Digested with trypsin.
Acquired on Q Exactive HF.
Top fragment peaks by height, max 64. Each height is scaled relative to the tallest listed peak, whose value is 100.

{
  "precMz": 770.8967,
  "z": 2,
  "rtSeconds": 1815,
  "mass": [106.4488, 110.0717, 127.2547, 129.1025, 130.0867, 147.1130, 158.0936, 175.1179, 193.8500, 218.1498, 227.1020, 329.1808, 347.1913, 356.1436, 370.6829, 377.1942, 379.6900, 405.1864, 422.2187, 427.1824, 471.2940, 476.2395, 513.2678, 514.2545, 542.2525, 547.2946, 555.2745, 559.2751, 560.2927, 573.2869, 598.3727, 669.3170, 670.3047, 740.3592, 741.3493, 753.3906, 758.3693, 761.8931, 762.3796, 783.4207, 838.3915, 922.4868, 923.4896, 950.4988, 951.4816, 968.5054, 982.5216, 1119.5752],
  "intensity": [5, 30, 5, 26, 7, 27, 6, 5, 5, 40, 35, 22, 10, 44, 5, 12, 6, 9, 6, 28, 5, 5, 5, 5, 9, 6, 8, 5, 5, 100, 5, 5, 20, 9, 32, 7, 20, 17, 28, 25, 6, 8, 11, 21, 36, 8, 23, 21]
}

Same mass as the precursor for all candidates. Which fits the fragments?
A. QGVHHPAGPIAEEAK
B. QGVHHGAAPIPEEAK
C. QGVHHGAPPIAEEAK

(B)
Matches (b and y ions) = 9 for A, 14 for B and 9 for C.

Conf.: 99%
Labelled peaks: y5 at 573.2869 | PEE internal at 356.1436 | y2 at 218.1498 | b10-NH3 at 951.4816 | PE internal at 227.1020 | b8-NH3 at 741.3493 | H immonium at 110.0717 | PEEA internal at 427.1824 | p-NH3²⁺ at 762.3796 | y1 at 147.1130 | y1-H2O at 129.1025 | y7 at 783.4207 | y10 at 982.5216 | y3-H2O at 329.1808 | y11 at 1119.5752 | b10-H2O at 950.4988 | b8 at 758.3693 | b7-NH3 at 670.3047 | p-H2O²⁺ at 761.8931 | y3 at 347.1913 | b5-NH3 at 542.2525 | b4-NH3 at 405.1864 | b8-H2O at 740.3592 | b10 at 968.5054 | y5-H2O at 555.2745 | y1-NH3 at 130.0867 | a2 at 158.0936 | b9-NH3 at 838.3915 | b4 at 422.2187 | b8²⁺ at 379.6900 | b7-H2O at 669.3170 | y11²⁺ at 560.2927 | b8-H2O²⁺ at 370.6829 | b5 at 559.2751 | y4 at 476.2395